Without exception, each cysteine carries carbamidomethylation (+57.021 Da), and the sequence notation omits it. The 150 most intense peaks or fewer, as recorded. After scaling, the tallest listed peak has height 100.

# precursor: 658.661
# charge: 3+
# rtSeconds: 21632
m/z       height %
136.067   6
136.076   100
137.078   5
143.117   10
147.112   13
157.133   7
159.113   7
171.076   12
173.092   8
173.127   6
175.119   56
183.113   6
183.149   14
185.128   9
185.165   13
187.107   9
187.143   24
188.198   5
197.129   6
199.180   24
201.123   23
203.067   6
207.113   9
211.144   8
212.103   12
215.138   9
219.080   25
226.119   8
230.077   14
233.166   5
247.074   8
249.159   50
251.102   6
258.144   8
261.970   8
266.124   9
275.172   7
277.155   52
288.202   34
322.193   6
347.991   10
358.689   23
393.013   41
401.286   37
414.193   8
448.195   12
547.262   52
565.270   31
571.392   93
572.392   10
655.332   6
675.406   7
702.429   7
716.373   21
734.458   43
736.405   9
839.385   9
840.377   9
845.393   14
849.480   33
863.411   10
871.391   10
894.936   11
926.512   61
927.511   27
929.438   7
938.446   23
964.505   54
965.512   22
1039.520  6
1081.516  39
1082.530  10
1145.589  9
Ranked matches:
- EAGAHVPNSFDDYGILIR, probability 99%
Modified residues: none; Formula: C88H132N24O28; Explained intensity: 45%; Cleavages seen: 8 of 17; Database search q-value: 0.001; Residues whose order the peaks leave open: E1-V6, P7-F10, G14-I15
Fragment matches: y1 +R 175.119, y2 +I 288.202, y3 +L 401.286, y5 +GI 571.392, y6 +Y 734.458, y7 +D 849.480, y8 +D 964.505, b6 565.270, b5-H2O 448.195, b6-H2O 547.262, b9-H2O 845.393, a2 173.092, int. VP 197.129, int. PN 212.103, int. GAH 266.124, imm Y 136.076, imm Y isotope 137.078, y5 isotope 572.392, y8 isotope 965.512

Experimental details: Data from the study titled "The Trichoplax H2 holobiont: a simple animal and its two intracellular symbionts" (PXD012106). The sample is from Trichoplax sp. H2. Conditions of this sample: material: whole animals. Proteins were digested with trypsin. Instrument: Q Exactive; fragmentation: HCD.